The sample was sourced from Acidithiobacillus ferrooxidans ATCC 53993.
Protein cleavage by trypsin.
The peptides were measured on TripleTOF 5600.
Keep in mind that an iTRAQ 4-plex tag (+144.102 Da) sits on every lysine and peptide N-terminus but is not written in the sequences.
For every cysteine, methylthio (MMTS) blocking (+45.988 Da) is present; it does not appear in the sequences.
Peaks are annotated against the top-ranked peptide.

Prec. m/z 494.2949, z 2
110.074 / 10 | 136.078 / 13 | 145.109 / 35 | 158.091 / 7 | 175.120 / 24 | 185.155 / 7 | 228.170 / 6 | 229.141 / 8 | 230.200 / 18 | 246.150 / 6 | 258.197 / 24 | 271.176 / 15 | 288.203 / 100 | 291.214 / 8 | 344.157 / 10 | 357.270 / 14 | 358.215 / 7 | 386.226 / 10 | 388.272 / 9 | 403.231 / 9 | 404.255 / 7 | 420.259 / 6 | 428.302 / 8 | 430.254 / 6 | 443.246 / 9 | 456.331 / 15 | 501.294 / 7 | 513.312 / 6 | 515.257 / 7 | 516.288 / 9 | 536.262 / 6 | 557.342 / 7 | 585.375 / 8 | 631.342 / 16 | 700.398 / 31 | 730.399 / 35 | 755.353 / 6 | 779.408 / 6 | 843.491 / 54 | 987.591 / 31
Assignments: {"175.120": "y1", "288.203": "y2", "403.231": "y3", "631.342": "y5", "730.399": "y6", "258.197": "b1", "456.331": "b3", "585.375": "b4", "700.398": "b5", "158.091": "y1-NH3", "271.176": "y2-NH3", "230.200": "a1", "145.109": "whole tag"}
Candidate peptides: {"LVVEDLR": 0.99}
PTMs: only the fixed ones | Elemental formula: C41[13C]3H78N11[15N]O13 | Calculated mass: 986.5882 Da | Precursor mass error: -13.1 ppm | Intensity explained: 54% | Backbone bonds with an ion: 6 of 6 | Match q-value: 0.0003 | Source protein: Transaldolase (tal, A0A2W1K779) | Stretches of unproven order: none